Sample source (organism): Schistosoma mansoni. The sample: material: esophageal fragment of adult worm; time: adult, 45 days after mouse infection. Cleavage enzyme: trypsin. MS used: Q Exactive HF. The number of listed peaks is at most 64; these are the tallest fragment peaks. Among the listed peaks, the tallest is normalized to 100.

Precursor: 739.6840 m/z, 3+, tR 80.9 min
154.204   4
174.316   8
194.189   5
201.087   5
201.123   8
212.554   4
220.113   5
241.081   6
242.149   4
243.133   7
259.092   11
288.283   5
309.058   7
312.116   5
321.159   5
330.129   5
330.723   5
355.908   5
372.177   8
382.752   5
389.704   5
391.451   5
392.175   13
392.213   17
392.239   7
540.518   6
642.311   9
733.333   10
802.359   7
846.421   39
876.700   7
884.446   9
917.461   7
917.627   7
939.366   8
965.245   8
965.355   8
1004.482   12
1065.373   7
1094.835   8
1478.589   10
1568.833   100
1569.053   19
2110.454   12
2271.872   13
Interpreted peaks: y_7 846.421, y_9 1004.482, b_2 259.092, y_6 733.333, b_6 642.311, b_8 884.446, b_3 372.177, y_2-NH3 201.123, y_8 917.461, b_2-H2O 241.081, int. EEA 330.129
Best match: EELQAALEEAESALEQEEAK
Estimated confidence: probable, 90%
Mods: none
Chemical formula: C92H149N23O40
Calculated monoisotopic mass: 2216.0332 Da
Precursor mass error: -1.4 ppm
Bonds covered: 8 of 19
Observed mass: 2216.030 Da